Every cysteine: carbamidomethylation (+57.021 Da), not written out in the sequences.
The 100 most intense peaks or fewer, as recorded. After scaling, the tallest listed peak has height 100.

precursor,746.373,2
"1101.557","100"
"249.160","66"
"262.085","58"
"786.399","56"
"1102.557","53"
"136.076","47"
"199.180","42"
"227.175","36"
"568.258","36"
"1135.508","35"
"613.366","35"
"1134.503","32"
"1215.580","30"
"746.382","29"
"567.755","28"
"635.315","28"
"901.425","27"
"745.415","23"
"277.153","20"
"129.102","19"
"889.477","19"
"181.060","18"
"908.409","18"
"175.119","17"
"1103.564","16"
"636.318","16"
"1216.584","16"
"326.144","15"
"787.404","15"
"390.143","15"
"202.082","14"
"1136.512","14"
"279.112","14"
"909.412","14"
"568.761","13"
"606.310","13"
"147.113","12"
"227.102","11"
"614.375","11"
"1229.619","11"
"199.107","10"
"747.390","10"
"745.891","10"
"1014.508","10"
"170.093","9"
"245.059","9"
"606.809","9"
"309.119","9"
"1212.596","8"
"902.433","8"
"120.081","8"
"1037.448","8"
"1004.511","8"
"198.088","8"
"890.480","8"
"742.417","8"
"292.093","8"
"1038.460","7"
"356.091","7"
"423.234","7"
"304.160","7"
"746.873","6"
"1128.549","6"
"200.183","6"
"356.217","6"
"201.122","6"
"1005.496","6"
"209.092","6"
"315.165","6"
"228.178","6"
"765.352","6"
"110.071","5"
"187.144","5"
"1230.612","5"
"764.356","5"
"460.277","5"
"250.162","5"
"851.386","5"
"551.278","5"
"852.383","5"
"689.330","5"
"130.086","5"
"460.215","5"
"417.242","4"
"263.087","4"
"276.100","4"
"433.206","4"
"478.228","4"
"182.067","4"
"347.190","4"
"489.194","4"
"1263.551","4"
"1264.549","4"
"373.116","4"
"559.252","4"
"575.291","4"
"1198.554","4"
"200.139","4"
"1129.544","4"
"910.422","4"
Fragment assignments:
147.113	y1 +K
347.190	y3 +AE
460.277	y4 +L
786.399	y7 +PND
901.425	y8 +D
1014.508	y9 +I
1128.549	y10 +N
1215.580	y11 +S
277.153	b2 +YI
478.228	b4 +SN
129.102	y1-H2O
130.086	y1-NH3
460.215	b4-H2O
1198.554	b11-H2O
249.160	a2
315.165	ISN internal
136.076	Imm-Y
250.162	a2 M+1
787.404	y7 M+1
902.433	y8 M+1
1129.544	y10 M+1
1216.584	y11 M+1
Candidates:
#1 YISNIDPNDLAEK	very high
Molecular formula: C65H102N16O24
Intensity explained: 26%
Bond coverage: 8 of 12
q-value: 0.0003
Precursor neutral mass: 1490.731 Da
Probable second peptide in the scan: NM[Oxidation]QPDFEPVIER, charge 2, m/z 745.85; its peaks: y1 175.119, b2 262.085, y2 304.160, b3 390.143, y3 417.242, y5 613.366, y7 889.477, y9 1101.557, y10 1229.619

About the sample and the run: The digesting enzyme was trypsin.